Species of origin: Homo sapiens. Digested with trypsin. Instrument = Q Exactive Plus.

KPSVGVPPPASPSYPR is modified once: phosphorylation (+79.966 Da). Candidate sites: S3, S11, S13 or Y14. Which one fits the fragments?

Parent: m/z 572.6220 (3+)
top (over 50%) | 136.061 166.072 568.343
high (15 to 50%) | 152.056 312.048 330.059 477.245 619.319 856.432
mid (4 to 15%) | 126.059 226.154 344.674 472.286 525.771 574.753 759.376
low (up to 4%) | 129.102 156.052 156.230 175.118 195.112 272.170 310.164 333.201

Looking at y(5)^2 at 310.164 and y(5) at 619.319, the match is with S11, not with S13. Localization to S11 is in line with y(5)^2 at 310.164 and y(5) at 619.319; localization to Y14 is not. The assignment to S11 agrees with b(7)^2 at 333.201, b(6) at 568.343 and y(10)^2 at 574.753, while the assignment to S3 does not. The modification is placed on S11, which gives KPSVGVPPPAS[+79.9663]PSYPR.

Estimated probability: 99%
Fragment assignments:
175.118  y(1)
272.170  y(2)
619.319  y(5)
310.164  y(5)^2
574.753  y(10)^2
226.154  b(2)
568.343  b(6)
333.201  b(7)^2
344.674  y(6)-98^2
759.376  y(7)-98
856.432  y(8)-98
477.245  y(9)-98^2
525.771  y(10)-98^2
195.112  PP internal